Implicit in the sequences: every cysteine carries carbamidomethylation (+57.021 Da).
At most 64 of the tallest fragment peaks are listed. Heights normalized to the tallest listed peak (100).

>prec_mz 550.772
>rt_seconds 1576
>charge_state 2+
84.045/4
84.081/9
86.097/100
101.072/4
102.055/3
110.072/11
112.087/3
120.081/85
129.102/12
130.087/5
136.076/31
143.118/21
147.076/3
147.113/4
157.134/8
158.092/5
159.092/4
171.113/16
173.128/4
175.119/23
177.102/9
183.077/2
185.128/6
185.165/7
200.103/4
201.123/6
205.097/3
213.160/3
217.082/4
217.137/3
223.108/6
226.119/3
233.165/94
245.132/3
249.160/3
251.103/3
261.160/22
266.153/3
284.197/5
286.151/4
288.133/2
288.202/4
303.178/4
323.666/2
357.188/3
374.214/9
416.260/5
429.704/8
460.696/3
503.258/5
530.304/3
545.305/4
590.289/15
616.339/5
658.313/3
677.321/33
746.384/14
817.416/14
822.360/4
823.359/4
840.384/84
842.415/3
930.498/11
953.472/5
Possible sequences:
  FIYSSEAQR 99%
PTMs: none; Formula: C49H73N13O16; Cleavages seen: 8 of 8; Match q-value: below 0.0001; Protein: PilZ domain-containing protein (MXAN_2528, Q1D9C6); Observed mass: 1099.529 Da; Stretches of unproven order: none
Peak labels:
| m/z | ion |
|---|---|
| 86.097 | Imm-L/I |
| 233.165 | a2 |
| 120.081 | Imm-F |
| 840.384 | y7 |
| 677.321 | y6 |
| 136.076 | Imm-Y |
| 175.119 | y1 |
| 261.160 | b2 |
| 590.289 | y5 |
| 374.214 | y3 |
| 223.108 | internal YS-CO |
| 953.472 | y8 |
| 503.258 | y4 |
| 158.092 | y1-NH3 |
| 84.045 | Imm-E-H2O |
| 823.359 | y7-NH3 |
| 101.072 | Imm-Q |
| 303.178 | y2 |
| 286.151 | y2-NH3 |
| 217.082 | internal SE |
| 200.103 | internal AQ |
| 102.055 | Imm-E |
| 251.103 | internal YS |
| 112.087 | Imm-R-NH3 |
| 357.188 | y3-NH3 |

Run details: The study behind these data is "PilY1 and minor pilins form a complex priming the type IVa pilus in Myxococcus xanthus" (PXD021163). The sample under study is from Myxococcus xanthus DK 1622. The protein sample was treated with trypsin for digestion. Analysis was carried out on Q Exactive.